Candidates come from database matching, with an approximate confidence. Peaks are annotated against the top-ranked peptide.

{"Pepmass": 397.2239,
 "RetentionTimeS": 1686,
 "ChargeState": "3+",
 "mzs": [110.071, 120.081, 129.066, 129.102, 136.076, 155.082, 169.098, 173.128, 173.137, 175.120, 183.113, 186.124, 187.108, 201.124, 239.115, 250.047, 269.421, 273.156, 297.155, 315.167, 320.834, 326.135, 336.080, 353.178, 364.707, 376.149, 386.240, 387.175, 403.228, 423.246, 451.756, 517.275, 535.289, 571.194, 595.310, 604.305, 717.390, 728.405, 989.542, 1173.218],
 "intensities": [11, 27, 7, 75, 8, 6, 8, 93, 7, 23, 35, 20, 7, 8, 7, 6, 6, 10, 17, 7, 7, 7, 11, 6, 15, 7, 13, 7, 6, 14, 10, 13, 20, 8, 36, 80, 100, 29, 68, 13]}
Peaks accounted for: 175.120 (y1); 403.228 (y3); 517.275 (y4); 604.305 (y5); 717.390 (y6); 423.246 (y7^2); 451.756 (y8^2); 989.542 (y9); 201.124 (b2); 183.113 (b2-H2O); 173.128 (a2); 169.098 (internal VS-H2O); 186.124 (internal GK); 187.108 (internal VS); 273.156 (internal SGK); 297.155 (internal LSN-H2O); 315.167 (internal LSN); 386.240 (internal SGKL)
Best candidate: TVSGKLSNVER
How sure: near certain
Also possible: none found
Modified residues: none
Mass error: +3.0 ppm
Intensity explained: 62%
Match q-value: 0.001
Precursor neutral mass: 1188.650 Da
Stretches of unproven order: T1-V2, V9-E10

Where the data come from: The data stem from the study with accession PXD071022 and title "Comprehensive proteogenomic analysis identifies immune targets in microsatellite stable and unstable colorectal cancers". Species of origin: Homo sapiens. Recorded for this sample: material: primary tumor tissue (colon); clinical group: colorectal adenocarcinoma; extract: HLA class I peptides (W6/32 immunoprecipitation). Proteolytic digestion was not part of the sample preparation. For these measurements the instrument was Orbitrap Ascend.